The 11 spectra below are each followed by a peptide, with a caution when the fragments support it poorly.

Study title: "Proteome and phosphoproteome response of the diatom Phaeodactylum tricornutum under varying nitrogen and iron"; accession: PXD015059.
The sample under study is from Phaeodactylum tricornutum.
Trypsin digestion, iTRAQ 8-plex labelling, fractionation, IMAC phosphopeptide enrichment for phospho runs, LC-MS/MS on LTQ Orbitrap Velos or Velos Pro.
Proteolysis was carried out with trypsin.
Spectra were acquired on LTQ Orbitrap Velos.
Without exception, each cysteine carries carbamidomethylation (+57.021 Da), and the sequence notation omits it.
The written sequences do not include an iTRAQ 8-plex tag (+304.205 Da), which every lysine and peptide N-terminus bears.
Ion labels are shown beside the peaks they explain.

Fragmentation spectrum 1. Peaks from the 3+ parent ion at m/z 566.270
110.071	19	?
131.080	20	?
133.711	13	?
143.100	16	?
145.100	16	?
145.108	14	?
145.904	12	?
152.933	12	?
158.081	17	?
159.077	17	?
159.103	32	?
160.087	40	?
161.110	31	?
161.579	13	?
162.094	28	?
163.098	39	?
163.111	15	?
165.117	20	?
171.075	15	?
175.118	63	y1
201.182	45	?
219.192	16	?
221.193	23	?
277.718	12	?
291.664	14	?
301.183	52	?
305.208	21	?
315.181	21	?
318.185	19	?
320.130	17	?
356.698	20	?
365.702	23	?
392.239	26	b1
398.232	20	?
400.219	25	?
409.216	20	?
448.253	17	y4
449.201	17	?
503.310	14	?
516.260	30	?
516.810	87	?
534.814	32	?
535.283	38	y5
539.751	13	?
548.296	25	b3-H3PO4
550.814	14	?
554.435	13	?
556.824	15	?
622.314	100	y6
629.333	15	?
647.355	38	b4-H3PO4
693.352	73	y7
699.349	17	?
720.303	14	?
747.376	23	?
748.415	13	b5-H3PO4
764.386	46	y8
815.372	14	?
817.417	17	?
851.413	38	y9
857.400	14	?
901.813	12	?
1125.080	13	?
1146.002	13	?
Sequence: SSS[Phospho]VTSAASSSVSR
Posterior probability: 60%
Next best: SS[Phospho]SVTSAASSSVSR [35%]
Protein match: Conserved oligomeric Golgi complex subunit 1 (PHATRDRAFT_47184, B7G2S4) | Species: Phaeodactylum tricornutum

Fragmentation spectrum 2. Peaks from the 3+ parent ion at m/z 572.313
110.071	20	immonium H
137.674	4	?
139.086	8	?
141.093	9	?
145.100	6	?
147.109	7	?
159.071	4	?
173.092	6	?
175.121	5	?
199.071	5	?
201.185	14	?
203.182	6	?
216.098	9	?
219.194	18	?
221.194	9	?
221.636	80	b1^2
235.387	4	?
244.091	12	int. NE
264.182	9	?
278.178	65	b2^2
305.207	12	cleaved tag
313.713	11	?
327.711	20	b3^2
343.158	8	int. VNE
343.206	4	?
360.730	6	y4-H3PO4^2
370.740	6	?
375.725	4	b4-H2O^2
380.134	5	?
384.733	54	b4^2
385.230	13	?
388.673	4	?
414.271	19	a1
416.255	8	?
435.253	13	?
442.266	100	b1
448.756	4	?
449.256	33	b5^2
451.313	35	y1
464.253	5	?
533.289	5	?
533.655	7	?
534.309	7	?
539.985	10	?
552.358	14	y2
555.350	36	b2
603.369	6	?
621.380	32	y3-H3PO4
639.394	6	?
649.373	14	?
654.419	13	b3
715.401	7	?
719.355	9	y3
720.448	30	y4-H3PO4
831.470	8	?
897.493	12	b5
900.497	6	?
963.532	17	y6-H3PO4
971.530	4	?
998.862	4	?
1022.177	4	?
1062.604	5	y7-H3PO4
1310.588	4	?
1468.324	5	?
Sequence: HLVNEVS[Phospho]TK
Posterior probability: 99%
PTMs: phosphorylation on S7 | Explained intensity: 68% | Protein match: Carbamoyl phosphate synthase arginine-specific large chain (PHATRDRAFT_24195, B7GEG8) | Species: Phaeodactylum tricornutum

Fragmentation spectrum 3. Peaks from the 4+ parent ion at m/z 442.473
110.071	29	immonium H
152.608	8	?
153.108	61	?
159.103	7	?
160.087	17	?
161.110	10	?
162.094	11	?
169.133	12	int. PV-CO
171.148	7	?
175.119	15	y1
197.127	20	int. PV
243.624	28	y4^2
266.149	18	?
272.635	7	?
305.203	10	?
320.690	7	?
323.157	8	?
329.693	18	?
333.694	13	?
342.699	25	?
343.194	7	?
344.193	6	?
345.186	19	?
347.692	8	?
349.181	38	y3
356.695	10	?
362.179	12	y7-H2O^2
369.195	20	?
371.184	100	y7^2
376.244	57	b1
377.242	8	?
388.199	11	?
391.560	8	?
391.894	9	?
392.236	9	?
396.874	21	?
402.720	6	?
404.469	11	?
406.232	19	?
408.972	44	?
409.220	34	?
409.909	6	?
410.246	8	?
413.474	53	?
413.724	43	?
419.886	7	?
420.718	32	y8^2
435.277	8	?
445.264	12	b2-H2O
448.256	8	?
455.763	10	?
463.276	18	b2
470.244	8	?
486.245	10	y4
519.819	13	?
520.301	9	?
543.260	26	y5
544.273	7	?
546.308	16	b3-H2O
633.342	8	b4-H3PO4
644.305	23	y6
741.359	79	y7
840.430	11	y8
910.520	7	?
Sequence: ASTS[Phospho]PVVPTGHSSR
Posterior probability: 80%
Next best: AST[Phospho]SPVVPTGHSSR [15%]
Protein match: Uncharacterized protein (PTTT1_LOCUS22585, A0A8J9S901) | Species: Phaeodactylum tricornutum

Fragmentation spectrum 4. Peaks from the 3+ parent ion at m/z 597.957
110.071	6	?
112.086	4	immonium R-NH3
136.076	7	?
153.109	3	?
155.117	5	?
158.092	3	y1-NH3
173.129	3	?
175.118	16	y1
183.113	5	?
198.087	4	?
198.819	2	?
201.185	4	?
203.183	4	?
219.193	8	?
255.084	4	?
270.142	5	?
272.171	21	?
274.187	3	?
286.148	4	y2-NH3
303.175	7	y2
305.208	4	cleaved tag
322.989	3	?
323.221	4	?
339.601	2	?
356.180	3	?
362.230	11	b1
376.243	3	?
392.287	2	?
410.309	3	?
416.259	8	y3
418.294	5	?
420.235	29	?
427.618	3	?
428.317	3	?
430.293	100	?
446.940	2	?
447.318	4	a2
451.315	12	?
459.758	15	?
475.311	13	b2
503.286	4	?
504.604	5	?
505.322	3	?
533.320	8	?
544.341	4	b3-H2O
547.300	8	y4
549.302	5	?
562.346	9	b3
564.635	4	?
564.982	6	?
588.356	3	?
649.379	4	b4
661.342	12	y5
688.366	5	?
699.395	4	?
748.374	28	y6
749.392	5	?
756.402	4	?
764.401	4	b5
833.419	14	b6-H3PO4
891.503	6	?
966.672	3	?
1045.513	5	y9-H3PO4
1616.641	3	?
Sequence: GLSSDS[Phospho]LSNMIQR
Posterior probability: 98%
PTMs: phosphorylation on S6 | Explained intensity: 32% | Protein match: Uncharacterized protein (PHATRDRAFT_bd1686, B7S450) | Species: Phaeodactylum tricornutum

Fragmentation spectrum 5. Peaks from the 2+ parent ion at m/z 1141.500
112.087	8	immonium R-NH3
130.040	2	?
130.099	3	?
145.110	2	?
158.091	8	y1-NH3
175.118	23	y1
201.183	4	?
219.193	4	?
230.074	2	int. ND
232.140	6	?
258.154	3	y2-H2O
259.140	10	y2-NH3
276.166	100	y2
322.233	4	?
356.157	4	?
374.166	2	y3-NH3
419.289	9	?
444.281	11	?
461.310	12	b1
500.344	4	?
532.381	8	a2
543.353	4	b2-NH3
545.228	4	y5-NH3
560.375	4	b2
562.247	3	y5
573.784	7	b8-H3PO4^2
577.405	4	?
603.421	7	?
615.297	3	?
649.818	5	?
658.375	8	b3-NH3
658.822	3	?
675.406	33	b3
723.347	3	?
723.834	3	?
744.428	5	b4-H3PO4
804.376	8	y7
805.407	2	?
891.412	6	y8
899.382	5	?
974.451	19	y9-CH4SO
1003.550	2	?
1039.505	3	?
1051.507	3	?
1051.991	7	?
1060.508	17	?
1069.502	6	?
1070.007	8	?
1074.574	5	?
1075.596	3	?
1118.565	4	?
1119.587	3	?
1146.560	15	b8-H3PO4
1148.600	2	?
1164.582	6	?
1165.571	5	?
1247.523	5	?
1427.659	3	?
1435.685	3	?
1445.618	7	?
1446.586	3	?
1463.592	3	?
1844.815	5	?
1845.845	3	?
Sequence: RVDS[Phospho]EASDM[Oxidation]SELGNDTR
Posterior probability: 75%
Next best: RVDSEAS[Phospho]DM[Oxidation]SELGNDTR [20%]

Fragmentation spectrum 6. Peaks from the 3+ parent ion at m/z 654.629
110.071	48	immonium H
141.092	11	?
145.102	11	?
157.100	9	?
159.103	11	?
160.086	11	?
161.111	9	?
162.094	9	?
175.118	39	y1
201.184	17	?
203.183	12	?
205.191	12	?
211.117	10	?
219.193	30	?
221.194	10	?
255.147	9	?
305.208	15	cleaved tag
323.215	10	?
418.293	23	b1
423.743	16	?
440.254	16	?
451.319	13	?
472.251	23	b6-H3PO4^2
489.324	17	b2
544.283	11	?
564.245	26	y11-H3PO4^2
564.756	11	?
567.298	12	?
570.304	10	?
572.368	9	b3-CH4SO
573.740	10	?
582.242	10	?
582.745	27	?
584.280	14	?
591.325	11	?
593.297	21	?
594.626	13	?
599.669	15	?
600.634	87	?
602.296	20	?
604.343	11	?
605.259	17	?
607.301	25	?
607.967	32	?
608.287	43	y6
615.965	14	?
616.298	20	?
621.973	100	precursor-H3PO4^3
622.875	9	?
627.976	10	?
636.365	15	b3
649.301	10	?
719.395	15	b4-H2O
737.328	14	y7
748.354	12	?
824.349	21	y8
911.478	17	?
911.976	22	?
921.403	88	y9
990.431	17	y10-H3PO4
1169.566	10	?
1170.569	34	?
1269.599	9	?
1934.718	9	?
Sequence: LAM[Oxidation]THS[Phospho]PSEGSMASR
Posterior probability: 99%
PTMs: oxidation on M3 and phosphorylation on S6 | Explained intensity: 40%

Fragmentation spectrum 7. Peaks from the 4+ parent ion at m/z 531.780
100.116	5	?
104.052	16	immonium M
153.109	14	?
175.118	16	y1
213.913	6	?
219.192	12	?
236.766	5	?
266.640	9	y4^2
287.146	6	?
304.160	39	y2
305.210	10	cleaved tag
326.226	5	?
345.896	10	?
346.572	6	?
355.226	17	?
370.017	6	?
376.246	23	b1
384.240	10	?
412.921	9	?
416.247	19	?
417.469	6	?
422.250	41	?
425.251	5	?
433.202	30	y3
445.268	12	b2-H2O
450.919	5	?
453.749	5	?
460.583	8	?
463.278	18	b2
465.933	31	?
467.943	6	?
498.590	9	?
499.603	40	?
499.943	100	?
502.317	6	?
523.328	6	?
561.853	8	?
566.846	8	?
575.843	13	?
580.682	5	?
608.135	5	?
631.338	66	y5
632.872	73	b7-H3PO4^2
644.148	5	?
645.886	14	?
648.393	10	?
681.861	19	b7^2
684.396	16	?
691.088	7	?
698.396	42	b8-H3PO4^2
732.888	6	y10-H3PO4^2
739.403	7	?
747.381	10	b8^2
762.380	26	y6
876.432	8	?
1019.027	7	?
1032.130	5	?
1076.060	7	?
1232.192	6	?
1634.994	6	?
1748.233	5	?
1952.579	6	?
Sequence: ASVSKS[Phospho]NMVVEER
Posterior probability: 60%
Next best: ASVS[Phospho]KSNMVVEER [35%]
Protein match: ADP,ATP carrier protein (PTTT1_LOCUS27470, A0A8J9S6X2) | Species: Phaeodactylum tricornutum

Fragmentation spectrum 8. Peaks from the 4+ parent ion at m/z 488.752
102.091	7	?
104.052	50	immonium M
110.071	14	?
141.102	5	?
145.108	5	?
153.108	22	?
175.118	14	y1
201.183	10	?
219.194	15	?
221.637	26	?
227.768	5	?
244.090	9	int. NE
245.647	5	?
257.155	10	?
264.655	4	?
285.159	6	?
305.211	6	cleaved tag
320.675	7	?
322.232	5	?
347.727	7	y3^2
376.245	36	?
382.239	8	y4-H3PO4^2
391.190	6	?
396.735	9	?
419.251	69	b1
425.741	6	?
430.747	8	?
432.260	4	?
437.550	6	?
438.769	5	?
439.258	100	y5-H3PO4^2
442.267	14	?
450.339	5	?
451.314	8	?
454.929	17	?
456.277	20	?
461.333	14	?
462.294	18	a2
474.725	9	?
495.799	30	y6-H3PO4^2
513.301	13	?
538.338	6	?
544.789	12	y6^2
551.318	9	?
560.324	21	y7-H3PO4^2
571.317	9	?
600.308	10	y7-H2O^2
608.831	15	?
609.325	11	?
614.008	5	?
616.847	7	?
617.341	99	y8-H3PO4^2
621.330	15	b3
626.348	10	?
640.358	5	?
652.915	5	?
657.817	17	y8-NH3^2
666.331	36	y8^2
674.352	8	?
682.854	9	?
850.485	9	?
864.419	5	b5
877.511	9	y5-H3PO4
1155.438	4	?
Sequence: NAMNEINS[Phospho]SKR
Posterior probability: 95%
Next best: NAMNEINSS[Phospho]KR [5%]
PTMs: phosphorylation on S8 | Explained intensity: 55% | Protein match: Uncharacterized protein (PTTT1_LOCUS53804, A0A8J9U042) | Species: Phaeodactylum tricornutum

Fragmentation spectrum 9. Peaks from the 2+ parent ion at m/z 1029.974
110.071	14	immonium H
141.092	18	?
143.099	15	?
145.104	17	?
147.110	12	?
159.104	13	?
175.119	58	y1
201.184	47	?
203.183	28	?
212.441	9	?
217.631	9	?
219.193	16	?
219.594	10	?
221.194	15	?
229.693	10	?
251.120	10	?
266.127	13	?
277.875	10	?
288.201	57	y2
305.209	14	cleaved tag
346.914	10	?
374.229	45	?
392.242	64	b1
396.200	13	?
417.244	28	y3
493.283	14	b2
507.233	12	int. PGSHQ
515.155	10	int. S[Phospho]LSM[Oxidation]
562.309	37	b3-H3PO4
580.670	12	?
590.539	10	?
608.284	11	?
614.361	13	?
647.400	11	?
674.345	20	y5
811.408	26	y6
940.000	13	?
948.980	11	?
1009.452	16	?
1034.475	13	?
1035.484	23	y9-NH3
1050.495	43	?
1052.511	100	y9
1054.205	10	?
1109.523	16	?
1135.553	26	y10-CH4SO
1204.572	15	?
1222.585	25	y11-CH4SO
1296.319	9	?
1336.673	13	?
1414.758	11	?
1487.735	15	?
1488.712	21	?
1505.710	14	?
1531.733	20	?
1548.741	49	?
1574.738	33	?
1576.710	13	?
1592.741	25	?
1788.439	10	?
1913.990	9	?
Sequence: STS[Phospho]LSM[Oxidation]PGSHQEELR
Posterior probability: 90%
Next best: STSLS[Phospho]M[Oxidation]PGSHQEELR [5%]
PTMs: phosphorylation on S3 and oxidation on M6 | Explained intensity: 41% | Protein match: Inositol hexakisphosphate and diphosphoinositol-pentakisphosphate kinase (PHATR_46684, B5Y3G0) | Species: Phaeodactylum tricornutum

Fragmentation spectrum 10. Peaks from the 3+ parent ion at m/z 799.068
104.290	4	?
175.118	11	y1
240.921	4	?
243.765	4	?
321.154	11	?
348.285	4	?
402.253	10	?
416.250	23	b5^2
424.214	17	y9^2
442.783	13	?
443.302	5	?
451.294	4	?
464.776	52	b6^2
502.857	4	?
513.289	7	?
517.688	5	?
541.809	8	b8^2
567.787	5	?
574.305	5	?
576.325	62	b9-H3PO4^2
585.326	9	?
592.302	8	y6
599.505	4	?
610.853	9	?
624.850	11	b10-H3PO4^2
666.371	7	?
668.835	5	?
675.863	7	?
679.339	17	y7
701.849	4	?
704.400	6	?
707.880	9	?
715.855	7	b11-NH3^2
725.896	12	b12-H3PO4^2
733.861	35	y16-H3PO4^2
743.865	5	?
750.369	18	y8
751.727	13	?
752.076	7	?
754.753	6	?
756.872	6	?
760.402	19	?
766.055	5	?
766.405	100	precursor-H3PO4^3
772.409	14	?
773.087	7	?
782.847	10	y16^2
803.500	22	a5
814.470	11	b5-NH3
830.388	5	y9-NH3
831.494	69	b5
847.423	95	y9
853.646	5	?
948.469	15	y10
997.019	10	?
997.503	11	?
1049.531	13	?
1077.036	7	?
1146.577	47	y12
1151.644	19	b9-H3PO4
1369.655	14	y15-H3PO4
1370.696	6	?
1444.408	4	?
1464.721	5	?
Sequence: TRTPAPPGS[Phospho]PTTPASSSTAAR
Posterior probability: 99%
PTMs: phosphorylation on S9 | Explained intensity: 70% | Protein match: Uncharacterized protein (PTTT1_LOCUS9340, A0A8J9S465) | Species: Phaeodactylum tricornutum

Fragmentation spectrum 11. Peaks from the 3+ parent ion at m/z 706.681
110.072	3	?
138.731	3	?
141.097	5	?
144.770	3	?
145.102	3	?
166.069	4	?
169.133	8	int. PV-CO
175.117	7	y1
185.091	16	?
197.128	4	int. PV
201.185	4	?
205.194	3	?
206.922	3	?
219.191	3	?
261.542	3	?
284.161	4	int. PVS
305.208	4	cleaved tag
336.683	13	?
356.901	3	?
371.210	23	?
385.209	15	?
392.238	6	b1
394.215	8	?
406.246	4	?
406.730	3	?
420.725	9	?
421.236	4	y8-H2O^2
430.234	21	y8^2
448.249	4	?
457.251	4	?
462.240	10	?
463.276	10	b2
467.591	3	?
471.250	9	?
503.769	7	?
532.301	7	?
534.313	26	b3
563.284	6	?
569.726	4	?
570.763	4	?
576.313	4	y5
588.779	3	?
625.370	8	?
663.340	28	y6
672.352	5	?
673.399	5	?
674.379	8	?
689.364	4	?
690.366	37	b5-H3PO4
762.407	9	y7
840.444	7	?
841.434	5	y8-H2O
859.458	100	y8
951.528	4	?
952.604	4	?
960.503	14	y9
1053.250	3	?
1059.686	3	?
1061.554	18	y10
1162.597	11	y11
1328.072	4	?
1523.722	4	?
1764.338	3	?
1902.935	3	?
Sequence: SAASS[Phospho]PATTTPVSNSISR
Posterior probability: 75%
Next best: SAAS[Phospho]SPATTTPVSNSISR [25%]
Protein match: DUF6824 domain-containing protein (PHATR_36843, B5Y3U1) | Species: Phaeodactylum tricornutum